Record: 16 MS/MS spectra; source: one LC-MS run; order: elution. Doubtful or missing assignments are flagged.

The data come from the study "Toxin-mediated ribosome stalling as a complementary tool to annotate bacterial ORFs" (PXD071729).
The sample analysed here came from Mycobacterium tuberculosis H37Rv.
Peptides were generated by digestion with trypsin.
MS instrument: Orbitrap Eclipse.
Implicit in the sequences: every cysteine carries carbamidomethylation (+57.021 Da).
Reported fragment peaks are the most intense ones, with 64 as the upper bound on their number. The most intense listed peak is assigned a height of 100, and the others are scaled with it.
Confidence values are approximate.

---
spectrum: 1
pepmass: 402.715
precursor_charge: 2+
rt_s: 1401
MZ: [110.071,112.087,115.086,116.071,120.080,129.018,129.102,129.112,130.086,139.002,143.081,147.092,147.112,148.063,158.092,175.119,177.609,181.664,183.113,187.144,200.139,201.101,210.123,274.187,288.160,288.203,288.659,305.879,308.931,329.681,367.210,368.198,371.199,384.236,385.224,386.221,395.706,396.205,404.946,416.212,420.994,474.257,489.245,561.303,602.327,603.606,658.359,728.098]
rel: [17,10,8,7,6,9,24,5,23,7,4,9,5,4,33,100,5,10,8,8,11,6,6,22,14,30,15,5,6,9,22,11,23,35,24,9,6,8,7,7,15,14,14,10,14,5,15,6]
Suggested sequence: no reliable match

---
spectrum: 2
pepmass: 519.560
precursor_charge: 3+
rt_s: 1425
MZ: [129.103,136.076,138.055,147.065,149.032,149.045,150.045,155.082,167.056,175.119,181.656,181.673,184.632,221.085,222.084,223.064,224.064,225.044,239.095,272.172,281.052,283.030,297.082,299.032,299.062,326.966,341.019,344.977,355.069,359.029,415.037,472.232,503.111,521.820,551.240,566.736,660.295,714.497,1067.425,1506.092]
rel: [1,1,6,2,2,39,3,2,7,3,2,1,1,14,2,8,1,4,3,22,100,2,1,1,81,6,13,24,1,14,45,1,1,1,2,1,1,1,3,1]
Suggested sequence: AM[+15.9949]GSDKYQTDGDPR
Confidence in the match: uncertain
Annotation: 175.119 -> y1 | 272.172 -> y2 | 660.295 -> y6 | 155.082 -> b2-CH4SO | 136.076 -> immonium Y

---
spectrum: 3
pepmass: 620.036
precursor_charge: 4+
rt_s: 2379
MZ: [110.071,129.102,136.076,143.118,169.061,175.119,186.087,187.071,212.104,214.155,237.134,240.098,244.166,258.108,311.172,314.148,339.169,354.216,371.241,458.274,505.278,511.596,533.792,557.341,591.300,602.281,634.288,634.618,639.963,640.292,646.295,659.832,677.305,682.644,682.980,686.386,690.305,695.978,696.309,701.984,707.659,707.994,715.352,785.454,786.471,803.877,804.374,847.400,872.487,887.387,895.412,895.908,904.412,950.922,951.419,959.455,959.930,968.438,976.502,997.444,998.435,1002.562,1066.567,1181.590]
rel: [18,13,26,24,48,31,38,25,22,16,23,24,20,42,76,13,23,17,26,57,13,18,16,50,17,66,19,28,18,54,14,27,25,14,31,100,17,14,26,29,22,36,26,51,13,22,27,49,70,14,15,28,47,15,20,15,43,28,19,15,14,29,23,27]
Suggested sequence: EGAVGQQNSCQHDGHSVEVSPVR
Confidence in the match: secure
Annotation: 175.119 -> y1 | 371.241 -> y3 | 458.274 -> y4 | 557.341 -> y5 | 686.386 -> y6 | 785.454 -> y7 | 872.487 -> y8 | 505.278 -> y9 2+ | 1066.567 -> y10 | 533.792 -> y10 2+ | 1181.590 -> y11 | 591.300 -> y11 2+ | 659.832 -> y12 2+ | 803.877 -> y14 2+ | 847.400 -> y15 2+ | 904.412 -> y16 2+ | 968.438 -> y17 2+ | 707.659 -> y19 3+ | 187.071 -> b2 | 258.108 -> b3 | 354.216 -> y3-NH3 | 715.352 -> y13-NH3 2+ | 895.412 -> y16-H2O 2+ | 895.908 -> y16-NH3 2+ | 959.930 -> y17-NH3 2+ | 169.061 -> b2-H2O | 240.098 -> b3-H2O | 339.169 -> b4-H2O | 887.387 -> b17-H2O 2+ | 186.087 -> internal GQ | 314.148 -> internal GQQ | 110.071 -> immonium H | 707.994 -> y19 3+ iso1 | 804.374 -> y14 2+ iso1

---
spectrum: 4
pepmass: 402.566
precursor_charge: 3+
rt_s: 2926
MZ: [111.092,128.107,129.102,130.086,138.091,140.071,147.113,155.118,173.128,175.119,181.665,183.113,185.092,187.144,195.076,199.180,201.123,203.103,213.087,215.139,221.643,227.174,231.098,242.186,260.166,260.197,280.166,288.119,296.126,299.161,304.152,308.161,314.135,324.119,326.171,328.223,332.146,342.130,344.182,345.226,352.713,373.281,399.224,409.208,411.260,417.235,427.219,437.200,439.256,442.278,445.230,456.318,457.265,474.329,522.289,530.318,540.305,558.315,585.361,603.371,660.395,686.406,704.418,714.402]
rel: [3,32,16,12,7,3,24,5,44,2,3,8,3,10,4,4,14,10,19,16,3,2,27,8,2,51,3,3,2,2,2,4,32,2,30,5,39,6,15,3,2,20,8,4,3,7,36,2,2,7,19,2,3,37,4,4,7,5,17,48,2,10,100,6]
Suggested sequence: not identified

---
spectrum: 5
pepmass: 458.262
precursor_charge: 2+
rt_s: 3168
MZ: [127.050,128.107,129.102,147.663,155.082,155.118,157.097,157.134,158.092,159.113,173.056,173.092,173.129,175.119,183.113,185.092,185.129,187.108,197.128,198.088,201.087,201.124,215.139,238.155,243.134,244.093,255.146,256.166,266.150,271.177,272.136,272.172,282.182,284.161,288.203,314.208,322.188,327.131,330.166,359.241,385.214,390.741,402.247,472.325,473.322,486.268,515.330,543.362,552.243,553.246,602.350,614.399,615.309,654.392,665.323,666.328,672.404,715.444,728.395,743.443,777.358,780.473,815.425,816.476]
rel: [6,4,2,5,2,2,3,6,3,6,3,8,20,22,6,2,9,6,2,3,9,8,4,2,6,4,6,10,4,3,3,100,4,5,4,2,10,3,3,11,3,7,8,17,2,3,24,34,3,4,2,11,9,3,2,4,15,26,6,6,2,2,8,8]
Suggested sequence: not identified

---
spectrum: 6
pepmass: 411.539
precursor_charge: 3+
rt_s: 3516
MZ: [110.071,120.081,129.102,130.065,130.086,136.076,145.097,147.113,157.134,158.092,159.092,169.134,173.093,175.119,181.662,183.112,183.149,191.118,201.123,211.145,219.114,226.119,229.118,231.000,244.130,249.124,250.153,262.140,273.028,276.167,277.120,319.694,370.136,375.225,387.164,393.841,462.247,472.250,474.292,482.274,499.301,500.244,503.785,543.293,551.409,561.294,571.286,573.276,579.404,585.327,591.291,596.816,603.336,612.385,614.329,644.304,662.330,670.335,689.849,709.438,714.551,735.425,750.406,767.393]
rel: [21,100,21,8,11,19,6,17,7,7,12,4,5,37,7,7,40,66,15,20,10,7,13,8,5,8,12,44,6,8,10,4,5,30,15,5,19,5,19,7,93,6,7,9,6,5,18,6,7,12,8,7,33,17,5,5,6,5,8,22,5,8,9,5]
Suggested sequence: DRDLAAEWTR
Confidence in the match: secure
Annotation: 175.119 -> y1 | 276.167 -> y2 | 462.247 -> y3 | 591.291 -> y4 | 662.330 -> y5 | 387.164 -> b3 | 500.244 -> b4 | 571.286 -> b5 | 158.092 -> y1-NH3 | 573.276 -> y4-H2O | 370.136 -> b3-NH3 | 472.250 -> a4 | 543.293 -> a5 | 159.092 -> immonium W
Probable second peptide in the scan: AFEVLDK, charge 2, m/z 411.22; its peaks: 147.113 -> y1 | 219.114 -> b2 | 262.140 -> y2 | 375.225 -> y3 | 474.292 -> y4 | 603.336 -> y5 | 750.406 -> y6

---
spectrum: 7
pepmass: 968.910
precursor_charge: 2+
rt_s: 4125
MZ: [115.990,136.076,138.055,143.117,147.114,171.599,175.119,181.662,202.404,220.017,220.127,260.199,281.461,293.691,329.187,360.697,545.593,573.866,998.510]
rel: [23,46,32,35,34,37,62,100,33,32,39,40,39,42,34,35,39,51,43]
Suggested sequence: no reliable match

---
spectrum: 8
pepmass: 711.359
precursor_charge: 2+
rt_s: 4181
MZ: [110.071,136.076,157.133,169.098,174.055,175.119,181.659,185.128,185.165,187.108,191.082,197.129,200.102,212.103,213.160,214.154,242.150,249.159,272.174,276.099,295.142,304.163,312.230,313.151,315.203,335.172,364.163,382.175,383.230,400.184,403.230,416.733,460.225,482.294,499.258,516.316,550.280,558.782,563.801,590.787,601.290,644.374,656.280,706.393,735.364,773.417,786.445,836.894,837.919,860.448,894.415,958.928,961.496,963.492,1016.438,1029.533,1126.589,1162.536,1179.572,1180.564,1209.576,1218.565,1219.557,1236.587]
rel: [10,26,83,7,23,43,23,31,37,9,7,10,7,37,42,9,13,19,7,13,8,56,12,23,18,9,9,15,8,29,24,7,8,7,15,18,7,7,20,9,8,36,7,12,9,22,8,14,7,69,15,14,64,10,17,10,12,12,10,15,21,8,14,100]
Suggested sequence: unassigned

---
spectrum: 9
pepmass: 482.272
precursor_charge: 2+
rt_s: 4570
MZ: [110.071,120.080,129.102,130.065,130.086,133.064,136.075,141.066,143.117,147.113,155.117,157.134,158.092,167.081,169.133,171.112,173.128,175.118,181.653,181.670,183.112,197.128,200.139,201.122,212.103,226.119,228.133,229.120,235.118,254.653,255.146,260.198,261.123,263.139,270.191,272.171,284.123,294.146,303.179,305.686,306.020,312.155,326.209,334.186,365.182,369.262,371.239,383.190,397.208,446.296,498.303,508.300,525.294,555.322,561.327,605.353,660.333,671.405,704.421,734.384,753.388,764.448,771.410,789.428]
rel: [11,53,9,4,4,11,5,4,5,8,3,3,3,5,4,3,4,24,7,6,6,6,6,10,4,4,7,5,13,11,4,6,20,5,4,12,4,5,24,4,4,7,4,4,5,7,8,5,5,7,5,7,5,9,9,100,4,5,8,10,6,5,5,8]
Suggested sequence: no peptide assigned

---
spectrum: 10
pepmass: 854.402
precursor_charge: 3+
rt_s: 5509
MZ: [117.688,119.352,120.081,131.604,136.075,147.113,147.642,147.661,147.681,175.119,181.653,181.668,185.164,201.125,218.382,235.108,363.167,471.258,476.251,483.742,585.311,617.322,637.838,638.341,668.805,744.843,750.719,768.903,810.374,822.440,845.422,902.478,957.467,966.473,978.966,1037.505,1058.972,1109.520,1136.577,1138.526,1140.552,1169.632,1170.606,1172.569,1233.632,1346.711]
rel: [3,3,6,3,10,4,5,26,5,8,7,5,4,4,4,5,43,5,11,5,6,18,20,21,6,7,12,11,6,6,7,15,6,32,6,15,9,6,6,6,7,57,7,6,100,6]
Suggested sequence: no reliable match
Seems to contain ions of: YAQLPVAPM[+15.9949]GFIETR, charge 2, m/z 854.94; its peaks: 175.119 -> y1 | 235.108 -> b2 | 363.167 -> b3 | 476.251 -> b4 | 966.473 -> y8 | 1037.505 -> y9 | 1136.577 -> y10 | 1233.632 -> y11 | 1346.711 -> y12

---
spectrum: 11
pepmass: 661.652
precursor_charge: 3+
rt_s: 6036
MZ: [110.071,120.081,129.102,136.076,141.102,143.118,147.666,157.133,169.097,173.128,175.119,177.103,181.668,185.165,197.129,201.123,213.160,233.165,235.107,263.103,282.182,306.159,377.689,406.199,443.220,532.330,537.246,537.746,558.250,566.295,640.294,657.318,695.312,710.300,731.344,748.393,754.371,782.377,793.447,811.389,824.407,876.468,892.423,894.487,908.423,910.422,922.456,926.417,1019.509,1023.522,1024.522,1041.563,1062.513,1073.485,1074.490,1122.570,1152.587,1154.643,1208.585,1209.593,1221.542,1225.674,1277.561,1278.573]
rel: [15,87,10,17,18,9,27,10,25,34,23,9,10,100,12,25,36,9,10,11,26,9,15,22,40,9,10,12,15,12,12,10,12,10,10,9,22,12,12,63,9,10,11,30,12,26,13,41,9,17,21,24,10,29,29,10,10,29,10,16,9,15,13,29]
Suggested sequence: none found
Seems to contain ions of: IVTVDLHTDQIQGFFDGPVDHMR, charge 4, m/z 660.83; its peaks: 175.119 -> y1 | 213.160 -> b2 | 306.159 -> y2 | 443.220 -> y3 | 657.318 -> y5 | 754.371 -> y6 | 811.389 -> y7 | 926.417 -> y8 | 1073.485 -> y9

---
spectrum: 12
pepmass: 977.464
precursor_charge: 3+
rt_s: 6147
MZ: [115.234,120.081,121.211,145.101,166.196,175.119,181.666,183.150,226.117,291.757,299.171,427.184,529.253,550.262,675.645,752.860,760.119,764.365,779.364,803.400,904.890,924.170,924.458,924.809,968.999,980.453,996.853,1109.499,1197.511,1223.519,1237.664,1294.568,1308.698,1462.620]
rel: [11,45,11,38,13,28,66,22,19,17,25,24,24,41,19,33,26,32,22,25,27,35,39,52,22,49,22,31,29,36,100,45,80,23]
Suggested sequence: unidentified

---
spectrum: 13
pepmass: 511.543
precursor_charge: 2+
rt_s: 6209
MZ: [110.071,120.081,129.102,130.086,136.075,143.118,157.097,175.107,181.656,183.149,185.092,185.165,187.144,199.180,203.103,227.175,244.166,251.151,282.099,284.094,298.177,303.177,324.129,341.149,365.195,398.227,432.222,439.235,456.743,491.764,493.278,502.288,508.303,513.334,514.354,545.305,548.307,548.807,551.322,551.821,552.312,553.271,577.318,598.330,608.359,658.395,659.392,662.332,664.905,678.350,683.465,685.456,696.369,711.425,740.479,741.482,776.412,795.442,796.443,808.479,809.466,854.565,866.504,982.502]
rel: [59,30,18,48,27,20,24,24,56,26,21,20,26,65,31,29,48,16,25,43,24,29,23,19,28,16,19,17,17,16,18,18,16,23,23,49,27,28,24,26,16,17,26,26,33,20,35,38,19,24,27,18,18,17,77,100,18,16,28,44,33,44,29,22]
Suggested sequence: no confident match

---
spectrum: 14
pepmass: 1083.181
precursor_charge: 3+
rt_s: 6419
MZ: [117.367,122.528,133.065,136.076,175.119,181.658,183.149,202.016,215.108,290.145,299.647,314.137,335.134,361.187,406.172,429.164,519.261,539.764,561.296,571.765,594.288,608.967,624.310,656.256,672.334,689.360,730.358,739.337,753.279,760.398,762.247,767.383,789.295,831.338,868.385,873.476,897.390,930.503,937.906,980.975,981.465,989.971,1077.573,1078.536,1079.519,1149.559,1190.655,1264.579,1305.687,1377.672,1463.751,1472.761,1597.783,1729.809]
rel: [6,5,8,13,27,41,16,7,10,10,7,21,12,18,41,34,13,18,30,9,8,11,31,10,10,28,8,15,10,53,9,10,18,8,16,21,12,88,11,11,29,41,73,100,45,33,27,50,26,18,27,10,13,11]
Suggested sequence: no peptide assigned
Seems to contain ions of: ADPTDDSGTDLFGLAQSLADR, charge 2, m/z 1083.00; its peaks: 175.119 -> y1 | 290.145 -> y2 | 561.296 -> y5 | 689.360 -> y6 | 760.398 -> y7 | 873.476 -> y8 | 930.503 -> y9 | 1077.573 -> y10 | 1190.655 -> y11 | 1305.687 -> y12 | 1463.751 -> y14

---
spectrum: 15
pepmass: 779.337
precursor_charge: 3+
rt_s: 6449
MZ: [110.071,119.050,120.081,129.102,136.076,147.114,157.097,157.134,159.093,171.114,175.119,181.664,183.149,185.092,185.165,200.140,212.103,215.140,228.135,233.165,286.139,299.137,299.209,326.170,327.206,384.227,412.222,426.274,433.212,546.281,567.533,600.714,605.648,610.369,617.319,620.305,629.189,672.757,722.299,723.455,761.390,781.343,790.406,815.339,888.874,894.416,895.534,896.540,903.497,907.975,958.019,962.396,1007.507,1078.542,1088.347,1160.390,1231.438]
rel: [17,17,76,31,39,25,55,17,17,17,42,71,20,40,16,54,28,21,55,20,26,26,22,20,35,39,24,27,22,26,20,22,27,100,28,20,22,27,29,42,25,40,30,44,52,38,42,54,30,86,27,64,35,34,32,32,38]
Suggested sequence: unknown

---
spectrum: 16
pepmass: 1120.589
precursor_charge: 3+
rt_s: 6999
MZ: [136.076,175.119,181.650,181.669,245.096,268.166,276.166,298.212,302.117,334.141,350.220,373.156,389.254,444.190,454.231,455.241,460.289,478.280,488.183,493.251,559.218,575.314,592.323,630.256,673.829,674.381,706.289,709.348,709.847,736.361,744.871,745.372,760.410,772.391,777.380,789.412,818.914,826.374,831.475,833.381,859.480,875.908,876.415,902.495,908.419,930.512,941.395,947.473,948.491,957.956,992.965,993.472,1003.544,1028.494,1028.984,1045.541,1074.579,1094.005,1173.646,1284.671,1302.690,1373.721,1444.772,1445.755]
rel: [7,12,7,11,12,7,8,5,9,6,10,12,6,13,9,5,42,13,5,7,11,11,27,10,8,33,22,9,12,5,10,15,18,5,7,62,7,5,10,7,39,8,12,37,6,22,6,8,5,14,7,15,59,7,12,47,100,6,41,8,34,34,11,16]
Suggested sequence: none found
Seems to contain ions of: VLHQNPAVADPM[+15.9949]GAAFDYAAEVATIDVDALTR, charge 3, m/z 1119.89; its peaks: 175.119 -> y1 | 276.166 -> y2 | 350.220 -> b3 | 389.254 -> y3 | 460.289 -> y4 | 478.280 -> b4 | 575.314 -> y5 | 592.323 -> b5 | 674.381 -> y6 | 760.410 -> b7 | 789.412 -> y7 | 859.480 -> b8 | 902.495 -> y8 | 930.512 -> b9 | 1003.544 -> y9 | 1045.541 -> b10 | 1074.579 -> y10 | 1173.646 -> y11 | 1302.690 -> y12 | 1373.721 -> y13 | 1444.772 -> y14